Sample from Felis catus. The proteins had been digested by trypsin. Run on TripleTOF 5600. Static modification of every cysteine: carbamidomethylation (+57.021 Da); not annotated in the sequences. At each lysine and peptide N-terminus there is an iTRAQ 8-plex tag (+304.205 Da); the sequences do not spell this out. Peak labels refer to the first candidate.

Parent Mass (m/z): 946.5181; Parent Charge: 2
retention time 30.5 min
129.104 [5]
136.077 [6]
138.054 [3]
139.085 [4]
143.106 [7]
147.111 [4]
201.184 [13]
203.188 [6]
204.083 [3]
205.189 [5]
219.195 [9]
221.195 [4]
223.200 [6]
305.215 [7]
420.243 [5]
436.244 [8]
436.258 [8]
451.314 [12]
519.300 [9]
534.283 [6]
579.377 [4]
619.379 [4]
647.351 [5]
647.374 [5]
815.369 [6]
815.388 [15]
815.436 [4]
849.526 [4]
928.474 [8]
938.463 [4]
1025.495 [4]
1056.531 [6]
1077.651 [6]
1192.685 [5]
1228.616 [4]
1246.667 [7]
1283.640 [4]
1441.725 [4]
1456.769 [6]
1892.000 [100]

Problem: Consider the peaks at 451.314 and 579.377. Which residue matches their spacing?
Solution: The residue mass of glutamine (Q) is 128.059, which matches the gap of 128.063.

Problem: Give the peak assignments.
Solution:
136.077  imm(Y)
436.258  b(1)
451.314  y(1)
579.377  y(2)
815.388  b(4)
928.474  b(5)
1056.531  b(6)
1077.651  y(7)
1192.685  y(8)
1441.725  b(10)
1456.769  y(10)

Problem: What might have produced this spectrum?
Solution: MTYDIQGSLQK, probability 99%

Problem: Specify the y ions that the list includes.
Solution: y1, y2, y7, y8 and y10.

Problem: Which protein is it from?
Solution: AP-3 complex subunit delta domain-containing protein (AP3D1, A0ABI8AS10), residues 996 to 1006.

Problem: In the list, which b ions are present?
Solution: b1, b4, b5, b6 and b10.